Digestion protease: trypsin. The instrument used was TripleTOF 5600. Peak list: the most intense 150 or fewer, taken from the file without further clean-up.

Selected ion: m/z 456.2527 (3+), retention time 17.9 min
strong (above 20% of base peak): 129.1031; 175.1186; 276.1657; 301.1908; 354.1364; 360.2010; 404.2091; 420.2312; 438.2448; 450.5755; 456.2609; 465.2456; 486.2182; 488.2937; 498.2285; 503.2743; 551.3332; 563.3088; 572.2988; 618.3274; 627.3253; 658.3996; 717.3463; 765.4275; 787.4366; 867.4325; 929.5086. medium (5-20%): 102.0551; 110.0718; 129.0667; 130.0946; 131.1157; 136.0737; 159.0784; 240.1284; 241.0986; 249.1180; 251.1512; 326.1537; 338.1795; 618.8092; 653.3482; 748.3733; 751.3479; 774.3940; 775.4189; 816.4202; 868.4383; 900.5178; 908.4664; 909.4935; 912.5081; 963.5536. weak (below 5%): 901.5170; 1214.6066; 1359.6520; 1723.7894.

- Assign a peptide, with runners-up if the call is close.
  KQM[Oxidation]VVDVLHPGK
Posterior probability: 0.99

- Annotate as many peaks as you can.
  110.0718 = immonium H | 129.1031 = y1-H2O | 276.1657 = y5++ | 301.1908 = y3 | 420.2312 = y4-H2O | 438.2448 = y4 | 450.5755 = p-NH3+++ | 465.2456 = DVLH internal | 503.2743 = b4 | 551.3332 = y5 | 717.3463 = b6 | 765.4275 = y7 | 816.4202 = b7 | 901.5170 = a8 | 929.5086 = b8 | 963.5536 = y9

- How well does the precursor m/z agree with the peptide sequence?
  -5.5 ppm, based on a calculated m/z of 456.2552.

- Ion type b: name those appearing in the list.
  b4, b6, b7 and b8.

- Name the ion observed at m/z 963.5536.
  mz=963.5536; ion=y9; description=the last 9 residues (VVDVLHPGK), charge 1+

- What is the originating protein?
  40S ribosomal protein S24 (A0A8C1V3Q1), residues 28 to 39; number of other genes with the same peptide: 12.